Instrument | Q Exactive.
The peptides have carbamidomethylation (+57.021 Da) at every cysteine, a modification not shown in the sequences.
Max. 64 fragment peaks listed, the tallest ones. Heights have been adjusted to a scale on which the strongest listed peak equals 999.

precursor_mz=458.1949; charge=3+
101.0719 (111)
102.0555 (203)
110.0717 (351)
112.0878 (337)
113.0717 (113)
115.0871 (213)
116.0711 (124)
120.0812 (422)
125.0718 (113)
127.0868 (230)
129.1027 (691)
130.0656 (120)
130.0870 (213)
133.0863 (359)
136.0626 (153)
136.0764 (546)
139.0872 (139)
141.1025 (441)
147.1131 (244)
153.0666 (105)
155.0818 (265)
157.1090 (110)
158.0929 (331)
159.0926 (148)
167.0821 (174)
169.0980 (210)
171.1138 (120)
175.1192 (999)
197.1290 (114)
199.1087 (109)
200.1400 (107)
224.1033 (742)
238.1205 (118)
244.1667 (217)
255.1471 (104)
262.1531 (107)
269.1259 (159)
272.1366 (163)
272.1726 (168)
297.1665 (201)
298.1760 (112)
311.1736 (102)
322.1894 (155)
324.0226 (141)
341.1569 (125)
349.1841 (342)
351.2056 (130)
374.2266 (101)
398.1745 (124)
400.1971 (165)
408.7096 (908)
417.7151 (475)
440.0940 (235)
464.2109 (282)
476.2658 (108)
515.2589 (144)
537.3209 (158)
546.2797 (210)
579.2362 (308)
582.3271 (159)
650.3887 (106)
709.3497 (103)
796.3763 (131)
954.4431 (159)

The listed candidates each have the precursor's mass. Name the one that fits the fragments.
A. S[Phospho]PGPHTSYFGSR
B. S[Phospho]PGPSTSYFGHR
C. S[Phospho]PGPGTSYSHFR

C; S[Phospho]PGPGTSYSHFR.

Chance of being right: 0.99
Assigned peaks: immonium H at 110.07, immonium R-NH3 at 112.09, immonium F at 120.08, immonium Y at 136.08, y1-H2O at 157.11, y1-NH3 at 158.09, b2-H3PO4 at 167.08, y1 at 175.12, b3-H3PO4 at 224.10, y2 at 322.19, y4 at 546.28, y5 at 709.35, y6 at 796.38, y8 at 954.44